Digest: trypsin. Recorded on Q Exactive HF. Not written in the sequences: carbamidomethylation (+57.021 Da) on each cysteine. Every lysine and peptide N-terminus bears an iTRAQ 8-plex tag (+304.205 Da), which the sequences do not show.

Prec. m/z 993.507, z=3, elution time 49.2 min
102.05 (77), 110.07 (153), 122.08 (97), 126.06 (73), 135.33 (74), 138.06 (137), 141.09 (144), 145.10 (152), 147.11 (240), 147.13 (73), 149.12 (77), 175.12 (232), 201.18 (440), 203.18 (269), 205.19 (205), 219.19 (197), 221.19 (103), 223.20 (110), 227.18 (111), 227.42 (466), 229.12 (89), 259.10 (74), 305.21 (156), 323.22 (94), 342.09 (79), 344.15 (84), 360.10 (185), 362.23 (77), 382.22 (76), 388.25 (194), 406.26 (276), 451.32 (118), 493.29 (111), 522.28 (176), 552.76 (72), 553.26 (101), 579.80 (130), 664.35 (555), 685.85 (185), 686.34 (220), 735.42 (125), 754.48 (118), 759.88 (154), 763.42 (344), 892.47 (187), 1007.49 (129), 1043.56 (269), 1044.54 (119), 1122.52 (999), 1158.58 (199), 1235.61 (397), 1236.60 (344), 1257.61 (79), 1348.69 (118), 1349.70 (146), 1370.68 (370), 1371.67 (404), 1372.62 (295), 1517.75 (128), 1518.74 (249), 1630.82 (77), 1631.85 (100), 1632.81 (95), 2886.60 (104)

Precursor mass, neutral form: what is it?
Applying (m/z − 1.00728) × 3 yields 2977.499 Da.

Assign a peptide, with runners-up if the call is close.
#1 TSGNVEDDLIIFPDDCEFKR: 99%

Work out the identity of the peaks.
mz,ion
102.05,imm E
175.12,y1
227.18,internal LI
229.12,internal VE
259.10,internal SGN
305.21,tag ion
342.09,internal EDD-H2O
360.10,internal EDD
406.26,b1
493.29,b2
522.28,y5++
579.80,y6++
664.35,b4
685.85,y8++
686.34,y8++ M+1
754.48,y3
763.42,b5
892.47,b6
1007.49,b7
1043.56,y5
1122.52,b8
1158.58,y6
1235.61,b9
1348.69,b10
1349.70,b10 M+1
1370.68,y8
1517.75,y9
1630.82,y10

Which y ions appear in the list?
y1, y3, y5, y6, y8, y9 and y10.

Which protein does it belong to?
Proteasomal ubiquitin receptor ADRM1 (ADRM1, A0A452ERL1), residues 65 to 84.

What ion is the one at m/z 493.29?
m/z: 493.29 | Ion: b2 | Description: the first 2 residues (TS), charge 1+

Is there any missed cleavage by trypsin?
1, namely after K19.